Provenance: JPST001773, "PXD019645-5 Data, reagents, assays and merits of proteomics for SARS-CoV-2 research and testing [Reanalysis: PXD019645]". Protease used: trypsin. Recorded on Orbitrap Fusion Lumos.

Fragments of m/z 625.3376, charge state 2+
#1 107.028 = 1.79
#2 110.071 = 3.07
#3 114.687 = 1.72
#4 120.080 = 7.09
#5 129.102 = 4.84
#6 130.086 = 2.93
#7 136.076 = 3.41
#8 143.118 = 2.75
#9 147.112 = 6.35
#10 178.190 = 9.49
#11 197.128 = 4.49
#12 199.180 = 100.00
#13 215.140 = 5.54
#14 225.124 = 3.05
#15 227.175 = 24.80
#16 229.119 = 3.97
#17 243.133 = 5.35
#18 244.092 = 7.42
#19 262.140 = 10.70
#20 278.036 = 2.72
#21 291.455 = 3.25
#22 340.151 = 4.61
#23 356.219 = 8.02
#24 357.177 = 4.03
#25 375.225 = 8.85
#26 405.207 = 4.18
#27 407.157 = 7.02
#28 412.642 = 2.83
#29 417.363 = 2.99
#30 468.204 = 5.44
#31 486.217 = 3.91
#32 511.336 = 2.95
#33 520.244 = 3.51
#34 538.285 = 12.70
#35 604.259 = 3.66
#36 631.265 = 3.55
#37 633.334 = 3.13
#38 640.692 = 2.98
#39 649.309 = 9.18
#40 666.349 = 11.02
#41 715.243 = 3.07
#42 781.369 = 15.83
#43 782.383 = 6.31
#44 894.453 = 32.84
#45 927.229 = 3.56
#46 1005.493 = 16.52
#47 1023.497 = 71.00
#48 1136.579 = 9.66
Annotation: y1 at 147.112, y2 at 262.140, y3 at 375.225, y4 at 538.285, y5 at 666.349, y6 at 781.369, y7 at 894.453, y8 at 1023.497, y9 at 1136.579, b2 at 227.175, b3 at 356.219, y1-H2O at 129.102, y1-NH3 at 130.086, y8-H2O at 1005.493, a2 at 199.180, int IE-CO at 215.140, int IE-H2O at 225.124, int LD at 229.119, int IE at 243.133, int DQ at 244.092, int LDQ at 357.177, int DQY at 407.157, int ELDQ at 486.217, Imm-Y at 136.076
Shortlist:
- LIELDQYLDK (confidence 0.99)
PTMs: none
Molecular formula: C57H92N12O19
Theoretical neutral mass: 1248.6602 Da
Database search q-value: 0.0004